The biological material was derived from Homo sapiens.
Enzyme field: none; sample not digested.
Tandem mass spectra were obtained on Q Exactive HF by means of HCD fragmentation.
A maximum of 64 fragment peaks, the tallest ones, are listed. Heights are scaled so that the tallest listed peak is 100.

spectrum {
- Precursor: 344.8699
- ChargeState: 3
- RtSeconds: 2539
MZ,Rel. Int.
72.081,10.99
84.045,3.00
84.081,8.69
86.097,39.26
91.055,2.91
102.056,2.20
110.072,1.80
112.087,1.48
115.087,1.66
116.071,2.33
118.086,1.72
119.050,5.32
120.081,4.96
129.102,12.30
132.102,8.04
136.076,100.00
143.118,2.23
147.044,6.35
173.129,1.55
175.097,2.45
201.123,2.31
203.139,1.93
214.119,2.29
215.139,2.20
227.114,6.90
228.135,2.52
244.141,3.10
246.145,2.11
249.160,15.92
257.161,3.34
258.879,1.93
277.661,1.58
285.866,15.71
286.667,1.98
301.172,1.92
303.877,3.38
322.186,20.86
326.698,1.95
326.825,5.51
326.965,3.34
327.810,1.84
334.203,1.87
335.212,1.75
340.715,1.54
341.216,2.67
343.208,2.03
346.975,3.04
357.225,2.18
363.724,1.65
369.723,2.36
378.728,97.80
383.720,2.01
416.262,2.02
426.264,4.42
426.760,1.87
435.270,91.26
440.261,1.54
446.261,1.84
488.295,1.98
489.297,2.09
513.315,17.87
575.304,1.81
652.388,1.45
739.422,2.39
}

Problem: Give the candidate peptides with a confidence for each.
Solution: YLSRPGRAL
Probability: 0.99

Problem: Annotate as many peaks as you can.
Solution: y1 132.10, y2 203.14, y4 416.26, y5 513.32, y5++ 257.16, y6++ 335.21, y7++ 378.73, y8++ 435.27, y6-NH3 652.39, y6-NH3++ 326.70, y7-NH3 739.42, y7-H2O++ 369.72, y8-H2O++ 426.26, y8-NH3++ 426.76, a2 249.16, internal LS-CO 173.13, internal LS 201.12, internal SR 244.14, internal LSR 357.23, Imm-L/I 86.10, Imm-R-NH3 112.09, Imm-Y 136.08

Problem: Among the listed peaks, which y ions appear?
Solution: y1, y2, y4, y5, y6, y7 and y8.

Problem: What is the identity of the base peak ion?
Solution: For m/z 136.076, the assignment is Imm-Y: the immonium ion of tyrosine.

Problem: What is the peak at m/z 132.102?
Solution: m/z 132.102 is assigned as y1, that is, the last residue (L), charge 1+.

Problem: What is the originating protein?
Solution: Plexin-A1 (PLXNA1, Q9UIW2), residues 316 to 324.